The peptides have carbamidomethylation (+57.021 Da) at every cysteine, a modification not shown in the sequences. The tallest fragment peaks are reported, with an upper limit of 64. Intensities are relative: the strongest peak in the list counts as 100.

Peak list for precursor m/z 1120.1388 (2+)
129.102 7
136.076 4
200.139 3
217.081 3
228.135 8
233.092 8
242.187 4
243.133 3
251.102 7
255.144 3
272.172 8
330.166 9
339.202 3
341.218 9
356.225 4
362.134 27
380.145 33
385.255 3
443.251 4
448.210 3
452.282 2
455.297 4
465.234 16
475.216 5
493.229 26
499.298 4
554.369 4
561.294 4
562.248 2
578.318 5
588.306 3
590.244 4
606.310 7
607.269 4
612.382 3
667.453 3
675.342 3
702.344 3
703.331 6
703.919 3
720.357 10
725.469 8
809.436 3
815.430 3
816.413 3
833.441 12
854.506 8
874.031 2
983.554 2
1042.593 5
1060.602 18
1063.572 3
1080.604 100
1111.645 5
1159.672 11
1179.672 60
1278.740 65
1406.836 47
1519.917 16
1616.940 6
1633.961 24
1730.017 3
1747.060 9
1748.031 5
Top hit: YSEIINLKVVPEELLNLPR (confident)
PTMs: none
Theoretical neutral mass: 2238.2624 Da
Share of listed intensity explained: 92%
Peak annotations: y2 272.172, y3 385.255, y4 499.298, y5 612.382, y6 725.469, y7 854.506, y8 983.554, y9 1080.604, y10 1179.672, y11 1278.740, y12 1406.836, y12²⁺ 703.919, y13 1519.917, y14 1633.961, y15 1747.060, y15²⁺ 874.031, b2 251.102, b3 380.145, b4 493.229, b5 606.310, b6 720.357, b7 833.441, b9 1060.602, b10 1159.672, y2-NH3 255.144, y9-NH3 1063.572, y14-NH3 1616.940, y15-NH3 1730.017, b2-H2O 233.092, b3-H2O 362.134, b4-H2O 475.216, b5-H2O 588.306, b6-H2O 702.344, b6-NH3 703.331, b7-H2O 815.430, b7-NH3 816.413, b9-H2O 1042.593, a4 465.234, a5 578.318, internal IN-CO 200.139, internal SE 217.081, internal IN 228.135, internal LK 242.187, internal EI 243.133, internal SEI 330.166, internal IIN 341.218, internal SEII 443.251, internal NLKV 455.297, imm(Y) 136.076

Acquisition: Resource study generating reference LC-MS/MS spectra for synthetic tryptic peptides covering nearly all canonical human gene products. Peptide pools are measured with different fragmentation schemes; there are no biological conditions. Fragmented by HCD. These are synthetic peptides, not a digest.